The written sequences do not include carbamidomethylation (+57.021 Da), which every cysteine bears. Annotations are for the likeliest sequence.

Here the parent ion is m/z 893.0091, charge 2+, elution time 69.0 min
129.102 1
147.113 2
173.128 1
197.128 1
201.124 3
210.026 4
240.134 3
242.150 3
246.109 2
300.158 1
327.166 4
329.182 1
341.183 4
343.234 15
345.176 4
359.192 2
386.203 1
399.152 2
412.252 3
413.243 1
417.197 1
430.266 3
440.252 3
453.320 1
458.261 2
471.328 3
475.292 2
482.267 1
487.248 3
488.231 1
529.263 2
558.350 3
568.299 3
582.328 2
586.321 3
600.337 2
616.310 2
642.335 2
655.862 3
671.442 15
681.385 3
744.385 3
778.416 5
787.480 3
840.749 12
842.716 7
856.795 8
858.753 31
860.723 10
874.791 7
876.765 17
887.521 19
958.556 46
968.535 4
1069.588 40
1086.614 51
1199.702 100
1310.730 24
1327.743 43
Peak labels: {"147.11": "y1 +K", "343.23": "y3 +PV", "471.33": "y4 +K", "671.44": "y6 +LS", "887.52": "y8 +TD", "958.56": "y9 +A", "1086.61": "y10 +Q", "1199.70": "y11 +L", "1327.74": "y12 +Q", "201.12": "b2 +VT", "345.18": "b4 +GS", "458.26": "b5 +L", "586.32": "b6 +Q", "129.10": "y1-H2O", "453.32": "y4-H2O", "1069.59": "y10-NH3", "1310.73": "y12-NH3", "655.86": "y12-NH3++", "240.13": "b3-H2O", "327.17": "b4-H2O", "440.25": "b5-H2O", "681.39": "b7-H2O", "173.13": "a2", "430.27": "a5", "197.13": "int PV", "242.15": "int LQ", "246.11": "int TGS", "329.18": "int SLQ", "359.19": "int TGSL", "386.20": "int GSLQ", "412.25": "int SKPV", "417.20": "int TDLS"}
Top hit: VTGSLQLQATDLSKPVK
Estimated probability: 99%
Close rivals: none found
Mass error: -0.4 ppm | Backbone bonds with an ion: 11 of 16 | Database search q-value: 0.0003 | Protein's organism: Chlamydomonas reinhardtii | Observed mass: 1784.004 Da

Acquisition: The analysed material came from Chlamydomonas reinhardtii. Sample conditions: material: isolated lipid droplets; treatment: nitrogen starvation; genotype: wild type. The protease here was trypsin. The peptides were measured on Q Exactive HF.